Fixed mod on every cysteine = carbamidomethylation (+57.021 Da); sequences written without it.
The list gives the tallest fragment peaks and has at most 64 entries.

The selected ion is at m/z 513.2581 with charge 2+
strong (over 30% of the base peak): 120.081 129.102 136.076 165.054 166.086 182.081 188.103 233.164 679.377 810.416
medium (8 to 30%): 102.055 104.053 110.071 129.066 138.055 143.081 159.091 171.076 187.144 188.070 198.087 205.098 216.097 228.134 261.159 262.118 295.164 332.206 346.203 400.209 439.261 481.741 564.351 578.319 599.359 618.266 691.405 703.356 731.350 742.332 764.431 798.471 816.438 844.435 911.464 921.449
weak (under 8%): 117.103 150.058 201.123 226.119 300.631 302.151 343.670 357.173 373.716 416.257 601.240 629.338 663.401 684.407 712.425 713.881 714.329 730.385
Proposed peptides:
1. NTMDRILY (confident)
Formula: C44H72N12O14S | Calculated monoisotopic mass: 1024.5012 Da | Share of listed intensity explained: 39% | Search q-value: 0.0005 | From protein: 2-oxoisovalerate dehydrogenase subunit alpha, mitochondrial (BCKDHA, P12694) | Protein's organism: Homo sapiens | Neutral mass: 1024.502 Da
Ions assigned: 104.05 (imm(M)) | 136.08 (imm(Y)) | 182.08 (y1) | 188.10 (a2) | 198.09 (b2-H2O) | 216.10 (b2) | 295.16 (y2) | 300.63 (b5-H2O(2+)) | 357.17 (b6-H2O(2+)) | 564.35 (y4) | 601.24 (b5-NH3) | 618.27 (b5) | 679.38 (y5) | 703.36 (a6) | 714.33 (b6-NH3) | 731.35 (b6) | 810.42 (y6) | 816.44 (a7) | 844.44 (b7) | 911.46 (y7)

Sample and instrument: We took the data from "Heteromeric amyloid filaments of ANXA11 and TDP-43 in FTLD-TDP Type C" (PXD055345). Source species: Homo sapiens. Sample details: material: prefrontal cortex, sarkosyl-insoluble filament extract; clinical group: FTLD-TDP type C; extract: sarkosyl-insoluble, chymotrypsin digest; fraction: 2. enzyme=chymotrypsin. Instrument: Q Exactive Plus; fragmentation: HCD.